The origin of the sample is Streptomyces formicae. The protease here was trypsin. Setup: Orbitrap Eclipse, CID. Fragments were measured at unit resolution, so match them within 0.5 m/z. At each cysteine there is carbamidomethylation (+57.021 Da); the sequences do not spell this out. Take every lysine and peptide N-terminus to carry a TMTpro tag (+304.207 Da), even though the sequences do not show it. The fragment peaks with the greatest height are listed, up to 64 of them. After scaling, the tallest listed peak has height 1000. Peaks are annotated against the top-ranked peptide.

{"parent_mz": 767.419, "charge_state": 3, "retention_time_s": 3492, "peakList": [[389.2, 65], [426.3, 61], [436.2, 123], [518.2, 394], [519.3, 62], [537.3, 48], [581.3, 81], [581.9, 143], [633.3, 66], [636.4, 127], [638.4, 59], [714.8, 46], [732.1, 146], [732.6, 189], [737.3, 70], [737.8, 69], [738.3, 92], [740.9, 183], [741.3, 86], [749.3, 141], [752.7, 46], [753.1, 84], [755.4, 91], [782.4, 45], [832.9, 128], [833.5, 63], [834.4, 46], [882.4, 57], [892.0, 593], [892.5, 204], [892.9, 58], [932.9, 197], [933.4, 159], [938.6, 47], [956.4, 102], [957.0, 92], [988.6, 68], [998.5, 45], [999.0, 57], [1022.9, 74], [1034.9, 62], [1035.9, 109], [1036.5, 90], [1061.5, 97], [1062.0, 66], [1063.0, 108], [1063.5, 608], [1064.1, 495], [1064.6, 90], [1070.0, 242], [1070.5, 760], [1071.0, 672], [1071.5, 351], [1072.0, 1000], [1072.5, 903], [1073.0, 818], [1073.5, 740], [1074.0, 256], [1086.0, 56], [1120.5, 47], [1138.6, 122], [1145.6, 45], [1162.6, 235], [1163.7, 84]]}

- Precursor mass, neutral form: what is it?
  Using (m/z − 1.00728) × 3, the mass is 2299.235 Da.

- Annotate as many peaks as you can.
  389.2 = y3, 436.2 = b1, 518.2 = y4, 537.3 = b2, 581.9 = y7^2+, 633.3 = y5, 636.4 = b3, 638.4 = y8^2+, 737.3 = b4, 782.4 = y12^2+, 832.9 = y13^2+, 882.4 = y14^2+, 892.0 = b12^2+, 932.9 = y15^2+, 938.6 = b7, 956.4 = b13^2+, 1063.5 = b15^2+, 1120.5 = b9-18, 1138.6 = b9, 1145.6 = y7-17, 1162.6 = y7, 1163.7 = y7 isotope

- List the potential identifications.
  MTVTGGSSLPKDEVDR
Assignment confidence: high
Competing matches: MTVTGGSSLPKDDIDR, very low
More than one peptide fits the precursor and some of the fragments.

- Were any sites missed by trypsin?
  1 found, after K11.

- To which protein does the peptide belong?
  Chaperone protein DnaK (dnaK, A0A291QBS4), residues 470 to 485.

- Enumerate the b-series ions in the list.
  b1, b2, b3, b4, b7, b9, b12, b13 and b15.